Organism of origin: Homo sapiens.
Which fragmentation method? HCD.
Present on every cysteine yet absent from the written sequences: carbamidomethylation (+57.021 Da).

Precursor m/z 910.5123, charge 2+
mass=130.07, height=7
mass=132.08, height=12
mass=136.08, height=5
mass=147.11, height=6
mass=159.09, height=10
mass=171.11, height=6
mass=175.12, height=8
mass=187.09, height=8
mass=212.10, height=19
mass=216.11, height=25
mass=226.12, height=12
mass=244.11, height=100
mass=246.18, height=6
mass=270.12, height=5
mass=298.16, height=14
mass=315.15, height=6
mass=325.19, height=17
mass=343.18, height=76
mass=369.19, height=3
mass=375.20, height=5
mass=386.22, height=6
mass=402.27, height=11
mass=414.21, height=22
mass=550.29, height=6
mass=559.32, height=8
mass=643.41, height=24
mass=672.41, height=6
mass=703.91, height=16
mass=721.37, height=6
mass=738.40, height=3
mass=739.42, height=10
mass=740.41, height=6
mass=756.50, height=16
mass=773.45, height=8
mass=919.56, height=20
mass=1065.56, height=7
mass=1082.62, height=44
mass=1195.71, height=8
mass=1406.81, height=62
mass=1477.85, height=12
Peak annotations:
y_1 +K: 147.11
y_2 +V: 246.18
y_4 +GV: 402.27
y_7 +GLA: 643.41
y_8 +L: 756.50
y_9 +Y: 919.56
y_10 +Y: 1082.62
y_11 +I: 1195.71
y_13 +PN: 1406.81
y_13^2: 703.91
y_14 +A: 1477.85
y_14^2: 739.42
b_2 +GW: 244.11
b_3 +V: 343.18
b_4 +A: 414.21
b_7 +PNI: 738.40
b_7-17: 721.37
a_2: 216.11
a_4: 386.22
int. VA: 171.11
int. PN: 212.10
int. PNI: 325.19
Y immonium: 136.08
W immonium: 159.09
Candidates: {"GWVAPNIYYLGLAGVVK": 0.99}
Elemental formula: C89H134N20O21
Precursor mass error: +3.7 ppm
Intensity explained: 82%
Bonds covered: 11 of 16
Protein: Lariat debranching enzyme (DBR1, Q9UK59)
Protein positions: 98-114
Neutral mass: 1819.010 Da
Residues whose order the peaks leave open: G1-W2, P5-N6, G11-A13, G14-V15